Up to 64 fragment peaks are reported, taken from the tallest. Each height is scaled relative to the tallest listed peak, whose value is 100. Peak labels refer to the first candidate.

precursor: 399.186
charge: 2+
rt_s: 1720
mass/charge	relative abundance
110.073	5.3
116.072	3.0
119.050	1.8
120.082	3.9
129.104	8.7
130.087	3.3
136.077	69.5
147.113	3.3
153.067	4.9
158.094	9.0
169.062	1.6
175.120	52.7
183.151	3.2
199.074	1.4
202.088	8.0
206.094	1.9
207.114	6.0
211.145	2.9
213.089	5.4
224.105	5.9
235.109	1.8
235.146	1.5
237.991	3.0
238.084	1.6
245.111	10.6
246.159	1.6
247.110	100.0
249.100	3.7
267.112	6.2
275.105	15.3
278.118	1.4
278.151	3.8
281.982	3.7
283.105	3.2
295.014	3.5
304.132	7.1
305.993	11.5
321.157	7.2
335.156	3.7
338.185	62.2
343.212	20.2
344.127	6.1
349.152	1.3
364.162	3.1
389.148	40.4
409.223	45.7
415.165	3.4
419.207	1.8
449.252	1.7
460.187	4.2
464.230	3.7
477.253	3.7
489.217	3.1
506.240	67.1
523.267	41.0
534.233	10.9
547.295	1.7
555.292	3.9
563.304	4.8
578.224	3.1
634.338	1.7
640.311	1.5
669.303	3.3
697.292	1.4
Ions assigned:
136.077: immonium Y
158.094: y1-NH3+
175.120: y1+
207.114: internal AY-CO
235.109: internal AY
247.110: a2+
275.105: b2+
278.118: internal YN
321.157: y2-NH3+
335.156: y5-NH3++
338.185: y2+
349.152: internal YNA
389.148: b3+
409.223: y3+
460.187: b4+
506.240: y4-NH3+
523.267: y4+
669.303: y5-NH3+
Best match: (pyro)-QYNAYR
Est. probability: 90%
Mods: cyclisation to pyroglutamate on the N-terminus; Chemical formula: C36H48N10O11; Monoisotopic mass: 796.3504 Da; Share of listed intensity explained: 73%; Backbone bonds with an ion: 4 of 5; Organism: Homo sapiens; Precursor neutral mass: 796.357 Da

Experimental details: The material is from Homo sapiens. Peptides were generated by digestion with trypsin. Fragmentation used: HCD.